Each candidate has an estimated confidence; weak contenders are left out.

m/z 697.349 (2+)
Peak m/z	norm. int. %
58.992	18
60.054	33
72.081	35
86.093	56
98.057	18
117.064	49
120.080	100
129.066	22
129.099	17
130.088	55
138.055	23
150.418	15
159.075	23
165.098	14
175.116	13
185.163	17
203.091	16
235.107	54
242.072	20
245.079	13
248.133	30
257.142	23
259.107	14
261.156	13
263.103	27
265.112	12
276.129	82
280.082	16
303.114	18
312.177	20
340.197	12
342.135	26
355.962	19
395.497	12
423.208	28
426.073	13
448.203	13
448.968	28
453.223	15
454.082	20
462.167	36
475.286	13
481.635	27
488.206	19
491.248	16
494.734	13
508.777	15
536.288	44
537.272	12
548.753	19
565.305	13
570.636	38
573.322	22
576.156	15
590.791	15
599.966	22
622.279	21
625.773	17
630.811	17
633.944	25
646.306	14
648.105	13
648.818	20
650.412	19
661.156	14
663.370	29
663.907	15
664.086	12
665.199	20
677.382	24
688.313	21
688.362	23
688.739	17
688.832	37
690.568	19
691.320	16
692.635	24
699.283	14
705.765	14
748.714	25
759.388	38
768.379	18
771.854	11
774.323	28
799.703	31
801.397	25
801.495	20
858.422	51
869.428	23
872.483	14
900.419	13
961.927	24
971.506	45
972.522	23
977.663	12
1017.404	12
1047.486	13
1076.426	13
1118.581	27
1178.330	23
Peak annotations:
688.313	y6+
801.397	y7+ +I
858.422	y8+ +G
971.506	y9+ +L
1118.581	y10+ +F
276.129	b2+ +FQ
423.208	b3+ +F
536.288	b4+ +L
130.088	y1-NH3+
259.107	b2-NH3+
688.832	precursor-NH3++
120.080	F immonium
Sequences that fit:
1. FQFLGIAPEDEK, strong, 90%
Mods: none
Bond coverage: 5 of 11
Protein match: Glucosidase 2 subunit beta (L484_005066, W9RVQ3)
Order taken from the database: F1-Q2, A7-K12

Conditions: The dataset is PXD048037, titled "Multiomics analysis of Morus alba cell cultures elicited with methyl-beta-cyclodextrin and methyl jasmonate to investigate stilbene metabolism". Organism(s): Morus alba. The sample: material: suspension culture cells; extract: total protein, phenol extraction, tryptic digest. Enzyme used for proteolysis: trypsin. Fragmentation: CID; instrument: 6550 iFunnel Q-TOF LC/MS.